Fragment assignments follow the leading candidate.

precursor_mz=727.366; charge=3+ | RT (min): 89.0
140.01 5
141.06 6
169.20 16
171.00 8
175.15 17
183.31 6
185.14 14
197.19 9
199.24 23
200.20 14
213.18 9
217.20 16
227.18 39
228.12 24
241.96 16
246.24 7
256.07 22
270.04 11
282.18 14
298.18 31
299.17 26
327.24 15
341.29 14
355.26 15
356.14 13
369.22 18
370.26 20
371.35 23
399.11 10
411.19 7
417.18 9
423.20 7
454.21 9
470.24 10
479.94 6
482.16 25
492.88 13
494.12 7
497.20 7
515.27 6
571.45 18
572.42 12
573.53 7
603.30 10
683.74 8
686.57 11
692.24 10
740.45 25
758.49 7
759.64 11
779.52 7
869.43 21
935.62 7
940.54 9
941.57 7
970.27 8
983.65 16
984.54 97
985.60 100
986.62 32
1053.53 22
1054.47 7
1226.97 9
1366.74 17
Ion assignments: 175.15 is y1 +R, 417.18 is y3 +LE, 603.30 is y5 +AD, 869.43 is y7 +EH, 940.54 is y8 +A, 1053.53 is y9 +L, 1366.74 is y12 +EAL, 683.74 is y12^2+, 246.24 is b3 +SGT, 740.45 is y6 or y13^2+, 1054.47 is y9 isotope
Sequence: SGTDTAPAIEALLAEHADLER - fairly confident
Modified residues: none
Monoisotopic mass: 2179.0757 Da
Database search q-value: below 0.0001
Source protein: Peptide chain release factor 1 (prfA, A0R214)
Protein positions: 2-22
Measured neutral mass: 2179.076 Da
Stretches of unproven order: S1-T3, D4-I9, E10-L12, E15-H16, A17-D18, L19-E20

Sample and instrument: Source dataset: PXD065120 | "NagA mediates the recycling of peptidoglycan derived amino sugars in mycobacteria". Biological source: Mycolicibacterium smegmatis. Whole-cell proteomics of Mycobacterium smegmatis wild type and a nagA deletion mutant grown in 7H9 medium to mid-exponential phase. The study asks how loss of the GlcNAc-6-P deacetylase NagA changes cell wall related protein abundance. Experimental condition: material: whole cells; medium: Middlebrook 7H9; time: mid-exponential phase (OD600 0.8); genotype: nagA deletion mutant. Proteolysis: trypsin. Measurements were performed with Orbitrap Fusion as the instrument. Fragment m/z values are accurate only to about 0.5.